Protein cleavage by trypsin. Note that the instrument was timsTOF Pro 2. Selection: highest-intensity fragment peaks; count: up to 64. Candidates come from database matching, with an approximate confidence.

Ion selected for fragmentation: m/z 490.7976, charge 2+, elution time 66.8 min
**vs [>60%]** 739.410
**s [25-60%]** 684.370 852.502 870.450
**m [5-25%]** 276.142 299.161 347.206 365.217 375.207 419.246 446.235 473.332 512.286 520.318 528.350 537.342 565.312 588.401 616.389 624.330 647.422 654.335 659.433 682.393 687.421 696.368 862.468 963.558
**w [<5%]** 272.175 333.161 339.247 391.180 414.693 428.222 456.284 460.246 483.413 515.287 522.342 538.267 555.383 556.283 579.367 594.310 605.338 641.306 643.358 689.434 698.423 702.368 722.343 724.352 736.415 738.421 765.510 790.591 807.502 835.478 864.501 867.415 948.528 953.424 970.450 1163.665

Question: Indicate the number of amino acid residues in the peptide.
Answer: Number of residues: 9.

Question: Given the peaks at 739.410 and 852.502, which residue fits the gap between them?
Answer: It works out to 113.092, which fits leucine or isoleucine (L/I) (residue mass 113.084).

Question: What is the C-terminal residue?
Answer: That is lysine (K).

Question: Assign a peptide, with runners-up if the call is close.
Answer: KIGGIFAFK [confident]

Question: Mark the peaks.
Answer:
347.21 → y3-18
365.22 → y3
512.29 → y4
616.39 → b6
682.39 → y6
687.42 → b7
739.41 → y7
835.48 → y8-17
852.50 → y8